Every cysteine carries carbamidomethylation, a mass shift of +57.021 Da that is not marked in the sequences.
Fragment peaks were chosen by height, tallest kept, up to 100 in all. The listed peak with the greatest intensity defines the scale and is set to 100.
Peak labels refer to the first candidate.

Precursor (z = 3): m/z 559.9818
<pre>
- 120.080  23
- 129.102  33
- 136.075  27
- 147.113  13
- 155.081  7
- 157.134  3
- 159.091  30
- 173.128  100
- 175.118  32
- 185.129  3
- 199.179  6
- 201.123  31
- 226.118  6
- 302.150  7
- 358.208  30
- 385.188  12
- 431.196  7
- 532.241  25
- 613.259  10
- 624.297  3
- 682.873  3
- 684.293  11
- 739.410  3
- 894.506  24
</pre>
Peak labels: imm. F at 120.080 | y1-H2O at 129.102 | y1 at 147.113 | internal-AL-CO at 157.134 | a2 at 173.128 | internal-AL at 185.129 | b2 at 201.123 | y3 at 358.208 | y13^2 at 682.873 | y14^2 at 739.410 | y9 at 894.506
Call: SILSVFHPASPALPNK
Confidence: 90%
Alternatives: none found
PTMs: none
Calculated monoisotopic mass: 1676.9250 Da
Error: -0.8 ppm
Share of listed intensity explained: 59%
Cleavages seen: 5 of 15
Species: Pseudomonas putida
Stretches of unproven order: S1-I2, S4-H7, P8-L13, P14-N15

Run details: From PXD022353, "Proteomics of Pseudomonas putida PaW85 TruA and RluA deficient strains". Source organism: Pseudomonas putida KT2440. Experimental condition: strain: PaW85 (KT2440 isogenic); material: whole cells; genotype: rluA deletion; medium: M9 glucose + casamino acids; time: mid-log phase. The protease here was trypsin. The mass spectrometer used for acquisition was LTQ Orbitrap XL.